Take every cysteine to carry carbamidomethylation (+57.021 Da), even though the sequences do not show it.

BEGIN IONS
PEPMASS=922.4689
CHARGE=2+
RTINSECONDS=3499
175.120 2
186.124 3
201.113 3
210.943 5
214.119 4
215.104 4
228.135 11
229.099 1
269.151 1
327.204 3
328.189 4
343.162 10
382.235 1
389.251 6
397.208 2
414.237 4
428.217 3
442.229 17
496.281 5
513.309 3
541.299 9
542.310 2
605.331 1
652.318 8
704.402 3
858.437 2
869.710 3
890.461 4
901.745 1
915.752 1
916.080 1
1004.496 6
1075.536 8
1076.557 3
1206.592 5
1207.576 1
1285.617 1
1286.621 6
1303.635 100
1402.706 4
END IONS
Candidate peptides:
1) VDLNVPMANGEVTDLTR, 0.99
Modifications: none
Formula: C77H130N22O28S
Matched intensity: 86%
Protein: Phosphoglycerate kinase (pgk, Q9L560)
Residues: 20-36
Matched peaks: 1303.635 y12; 442.229 b4; 228.135 internal-LN; 343.162 internal-DLN; 541.299 b5; 652.318 y12^2+; 1075.536 y10; 1004.496 y9; 389.251 y3; 1286.621 y12-17; 1206.592 y11; 414.237 a4; 215.104 b2; 1402.706 y13; 890.461 y8; 328.189 b3; 214.119 internal-NV; 186.124 internal-NV-28; 327.204 internal-LNV; 704.402 y6; 175.120 y1; 1285.617 y12-18; 605.331 y5; 229.099 internal-PM

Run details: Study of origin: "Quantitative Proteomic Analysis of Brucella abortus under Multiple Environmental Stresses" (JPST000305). This one is from Brucella abortus. Recorded for this sample: strain: 104-M; material: cells. The proteins were cleaved with trypsin. Instrument | Q Exactive.